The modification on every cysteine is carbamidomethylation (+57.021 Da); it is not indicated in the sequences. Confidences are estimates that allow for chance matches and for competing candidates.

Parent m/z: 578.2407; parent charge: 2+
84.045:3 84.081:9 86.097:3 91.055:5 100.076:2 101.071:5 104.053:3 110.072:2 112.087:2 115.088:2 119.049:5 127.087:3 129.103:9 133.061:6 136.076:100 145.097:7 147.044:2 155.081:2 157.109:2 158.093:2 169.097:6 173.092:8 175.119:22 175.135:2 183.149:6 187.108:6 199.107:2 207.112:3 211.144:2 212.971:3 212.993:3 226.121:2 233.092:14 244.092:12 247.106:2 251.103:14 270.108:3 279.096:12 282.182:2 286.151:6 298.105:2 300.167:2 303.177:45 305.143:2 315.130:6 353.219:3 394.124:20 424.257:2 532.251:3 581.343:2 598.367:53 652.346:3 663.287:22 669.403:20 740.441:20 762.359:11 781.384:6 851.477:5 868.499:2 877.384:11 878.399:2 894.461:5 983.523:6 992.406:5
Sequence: YDDVMNDQR (prob. 0.99)
Chemical formula: C46H70N14O19S | Monoisotopic mass: 1154.4662 Da | Precursor mass error: +0.5 ppm | Intensity explained: 54% | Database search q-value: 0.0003 | Neutral mass: 1154.467 Da | Order not fixed by the main ion series: N6-D7
Fragment ions: 84.045 imm(Q-17); 101.071 imm(Q); 104.053 imm(M); 112.087 imm(R-17); 136.076 imm(Y); 157.109 y(1)-18; 158.093 y(1)-17; 175.119 y(1); 244.092 int(DQ); 251.103 a(2); 279.096 b(2); 286.151 y(2)-17; 303.177 y(2); 394.124 b(3); 532.251 y(4); 663.287 y(5); 762.359 y(6); 877.384 y(7); 992.406 y(8)

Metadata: This sample is of Hyphomicrobium sp. MC8b origin. The sample: strain: MC8b; material: cells; medium: mineral minimal medium; time: exponential phase; genome: PRJEB40967. The digesting enzyme was trypsin. Analysis was carried out on Q Exactive HF.